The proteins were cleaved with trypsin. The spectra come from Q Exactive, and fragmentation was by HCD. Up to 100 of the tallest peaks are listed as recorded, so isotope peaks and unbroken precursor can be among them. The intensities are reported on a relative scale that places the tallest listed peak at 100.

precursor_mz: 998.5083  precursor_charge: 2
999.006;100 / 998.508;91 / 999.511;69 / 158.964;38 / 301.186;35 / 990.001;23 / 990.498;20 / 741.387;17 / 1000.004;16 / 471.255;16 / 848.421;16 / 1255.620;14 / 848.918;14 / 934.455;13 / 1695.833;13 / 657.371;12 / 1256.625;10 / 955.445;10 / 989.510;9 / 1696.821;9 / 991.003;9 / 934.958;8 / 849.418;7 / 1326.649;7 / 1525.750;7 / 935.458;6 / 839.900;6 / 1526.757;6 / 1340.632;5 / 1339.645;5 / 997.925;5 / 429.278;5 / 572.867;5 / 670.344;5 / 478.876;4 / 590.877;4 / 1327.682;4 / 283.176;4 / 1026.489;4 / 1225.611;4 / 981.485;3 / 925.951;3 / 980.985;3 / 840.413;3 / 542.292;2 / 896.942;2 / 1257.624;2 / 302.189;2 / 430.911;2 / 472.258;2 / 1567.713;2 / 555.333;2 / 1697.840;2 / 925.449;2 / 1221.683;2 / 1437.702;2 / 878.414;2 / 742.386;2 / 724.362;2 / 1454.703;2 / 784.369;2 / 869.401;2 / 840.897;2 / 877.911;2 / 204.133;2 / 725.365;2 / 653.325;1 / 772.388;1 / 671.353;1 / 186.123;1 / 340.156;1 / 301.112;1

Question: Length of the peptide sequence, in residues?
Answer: 18 residues.

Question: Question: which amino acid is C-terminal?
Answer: Lysine (K).

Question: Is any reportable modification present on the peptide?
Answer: Nope.

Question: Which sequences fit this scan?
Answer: KLNDAQAPKEEDNNKPGK
Confidence: confident, 99%

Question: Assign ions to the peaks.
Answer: 999.01 precursor++ M+1, 998.51 precursor++, 999.51 precursor++ M+2, 301.19 y3+, 990.00 precursor-NH3++, 990.50 precursor-NH3++ M+1, 741.39 b7+, 1000.00 precursor++ M+3, 471.26 b4+, 848.42 b15++, 1255.62 y11+, 848.92 b15++ M+1, 934.46 y17++, 1695.83 b15+, 657.37 y6+, 1256.63 y11+ M+1, 989.51 precursor-H2O++, 991.00 precursor-NH3++ M+2, 934.96 y17++ M+1, 849.42 b15++ M+2, 1326.65 y12+, 1525.75 y14+, 935.46 y17++ M+2, 839.90 b15-NH3++, 1526.76 y14+ M+1, 1339.65 b12+, 429.28 y4+, 670.34 b6+, 283.18 y3-H2O+, 925.95 y17-NH3++, 542.29 b5+, 896.94 b16++, 1257.62 y11+ M+2, 302.19 y3+ M+1, 472.26 b4+ M+1, 1567.71 b14+, 925.45 b17++, 1437.70 y13-NH3+, 878.41 y16++ M+1, 742.39 b7+ M+1, 724.36 b7-NH3+, 1454.70 y13+, 784.37 b14++, 869.40 y16-NH3++, 877.91 y16++, 204.13 y2+, 725.37 b7-NH3+ M+1, 653.33 b6-NH3+, 772.39 y7+, 671.35 b6+ M+1, 186.12 y2-H2O+, 301.11 int. NDA

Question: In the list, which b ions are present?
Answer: b4, b5, b6, b7, b12, b14, b15, b16 and b17.

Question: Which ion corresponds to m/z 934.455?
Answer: Peak at m/z 934.455, assigned y17++: the last 17 residues (LNDAQAPKEEDNNKPGK), charge 2+.

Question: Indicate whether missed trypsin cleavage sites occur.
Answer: The peptide has 2, after K1 and K9.